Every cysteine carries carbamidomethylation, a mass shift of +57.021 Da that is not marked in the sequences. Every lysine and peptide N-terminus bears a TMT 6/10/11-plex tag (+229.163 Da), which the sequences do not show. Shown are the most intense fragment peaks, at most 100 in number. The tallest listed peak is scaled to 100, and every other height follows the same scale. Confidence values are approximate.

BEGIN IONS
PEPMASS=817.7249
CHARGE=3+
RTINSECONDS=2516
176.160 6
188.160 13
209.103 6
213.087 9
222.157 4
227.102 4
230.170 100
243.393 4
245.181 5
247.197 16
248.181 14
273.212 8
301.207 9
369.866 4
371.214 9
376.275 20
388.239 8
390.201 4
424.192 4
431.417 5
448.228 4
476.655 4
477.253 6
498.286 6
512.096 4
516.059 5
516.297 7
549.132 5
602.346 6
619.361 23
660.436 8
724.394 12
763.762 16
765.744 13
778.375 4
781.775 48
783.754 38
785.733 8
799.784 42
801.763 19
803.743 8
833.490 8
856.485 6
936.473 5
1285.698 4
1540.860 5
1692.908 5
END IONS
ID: ASQS[+79.9663]RPNSS[+79.9663]ALETLGGEK as its M+1 isotope (confidence 25%); or ASQS[+79.9663]RPNS[+79.9663]SALETLGGEK as its M+1 isotope (confidence 25%); or ASQSRPN[+0.9840]S[+79.9663]S[+79.9663]ALETLGGEK (confidence 10%); or none of these (confidence 40%)
Measured neutral mass: 2450.153 Da (M+1 peak)
Assignments, taking the likeliest candidate: 376.275 -> y1, 619.361 -> y4, 833.490 -> y6, 301.207 -> b1, 388.239 -> b2, 516.297 -> b3, 498.286 -> b3-H2O, 371.214 -> b5-H3PO4(2+), 273.212 -> a1, 230.170 -> whole tag

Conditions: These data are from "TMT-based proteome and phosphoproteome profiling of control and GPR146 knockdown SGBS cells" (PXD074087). Source organism: Homo sapiens. Sample conditions: strain: SGBS; material: preadipocyte cells; extract: TiO2-enriched phosphopeptides; multiplexed conditions: control and GPR146 knockdown, 3 replicates each. Proteolysis was carried out with trypsin. MS2 spectra: HCD, acquired on Orbitrap Fusion Lumos.